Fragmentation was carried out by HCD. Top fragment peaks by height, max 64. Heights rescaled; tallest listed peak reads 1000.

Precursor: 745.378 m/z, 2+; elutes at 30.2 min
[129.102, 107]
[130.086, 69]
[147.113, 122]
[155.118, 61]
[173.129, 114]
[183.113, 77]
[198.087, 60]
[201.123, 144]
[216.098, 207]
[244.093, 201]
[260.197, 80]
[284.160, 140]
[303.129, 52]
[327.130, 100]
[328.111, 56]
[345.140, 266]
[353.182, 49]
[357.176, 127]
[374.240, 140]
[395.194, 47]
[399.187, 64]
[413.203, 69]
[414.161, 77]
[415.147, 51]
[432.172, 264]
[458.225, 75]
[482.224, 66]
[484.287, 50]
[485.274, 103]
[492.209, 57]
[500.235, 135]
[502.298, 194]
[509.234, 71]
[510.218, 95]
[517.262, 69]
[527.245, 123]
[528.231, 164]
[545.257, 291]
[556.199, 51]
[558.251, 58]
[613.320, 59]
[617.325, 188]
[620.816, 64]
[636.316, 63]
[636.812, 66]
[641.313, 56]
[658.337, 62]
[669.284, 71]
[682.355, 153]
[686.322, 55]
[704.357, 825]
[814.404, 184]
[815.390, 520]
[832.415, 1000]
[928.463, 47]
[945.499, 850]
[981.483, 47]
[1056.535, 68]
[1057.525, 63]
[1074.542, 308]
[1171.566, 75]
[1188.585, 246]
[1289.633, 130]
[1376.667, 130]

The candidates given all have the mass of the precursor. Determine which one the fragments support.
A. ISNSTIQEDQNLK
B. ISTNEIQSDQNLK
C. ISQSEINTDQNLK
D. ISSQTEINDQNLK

The answer is B. Matched b and y ions: 8 for A, 15 for B, 13 for C and 10 for D.

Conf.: near certain
Fragment ions: 129.10 (y(1)-H2O) | 130.09 (y(1)-NH3) | 147.11 (y(1)) | 173.13 (a(2)) | 183.11 (b(2)-H2O) | 198.09 (internal-TN-H2O) | 201.12 (b(2)) | 216.10 (internal-TN) | 244.09 (internal-NE) | 260.20 (y(2)) | 284.16 (b(3)-H2O) | 303.13 (internal-STN) | 327.13 (internal-TNE-H2O) | 345.14 (internal-TNE) | 357.18 (internal-NEI) | 374.24 (y(3)) | 399.19 (b(4)-NH3) | 432.17 (internal-STNE) | 458.23 (internal-TNEI) | 484.29 (y(4)-H2O) | 485.27 (y(4)-NH3) | 502.30 (y(4)) | 517.26 (a(5)) | 527.25 (b(5)-H2O) | 528.23 (b(5)-NH3) | 545.26 (b(5)) | 617.33 (y(5)) | 636.32 (y(11)-H2O++) | 636.81 (y(11)-NH3++) | 641.31 (b(6)-NH3) | 658.34 (b(6)) | 704.36 (y(6)) | 814.40 (y(7)-H2O) | 815.39 (y(7)-NH3) | 832.42 (y(7)) | 945.50 (y(8)) | 1056.54 (y(9)-H2O) | 1057.53 (y(9)-NH3) | 1074.54 (y(9)) | 1171.57 (y(10)-NH3) | 1188.59 (y(10)) | 1289.63 (y(11)) | 1376.67 (y(12))